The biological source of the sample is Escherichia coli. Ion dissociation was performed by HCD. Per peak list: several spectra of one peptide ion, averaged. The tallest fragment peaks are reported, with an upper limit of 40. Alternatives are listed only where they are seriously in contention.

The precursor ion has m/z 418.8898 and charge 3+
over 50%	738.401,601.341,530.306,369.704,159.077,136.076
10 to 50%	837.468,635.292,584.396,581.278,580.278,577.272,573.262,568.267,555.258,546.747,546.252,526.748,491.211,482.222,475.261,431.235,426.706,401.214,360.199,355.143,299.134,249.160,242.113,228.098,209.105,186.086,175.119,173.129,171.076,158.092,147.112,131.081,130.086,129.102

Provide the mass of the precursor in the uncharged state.
Mass (neutral) 1253.648 Da, computed as (m/z − 1.00728) × 3.

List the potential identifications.
TGSATVHAGLGGAR
Confidence: firm

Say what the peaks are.
131.081 a2; 158.092 y1-NH3; 159.077 b2; 175.119 y1; 186.086 internal GGA; 209.105 internal HA; 228.098 b3-H2O; 299.134 b4-H2O; 360.199 y4; 369.704 y8²⁺; 530.306 y6; 601.341 y7; 738.401 y8; 837.468 y9

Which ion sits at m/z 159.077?
That's b2 at m/z 159.077, in other words the first 2 residues (TG), charge 1+.

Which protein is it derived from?
Ribosomal RNA large subunit methyltransferase K/L (rlmL, P75864), residues 549 to 562.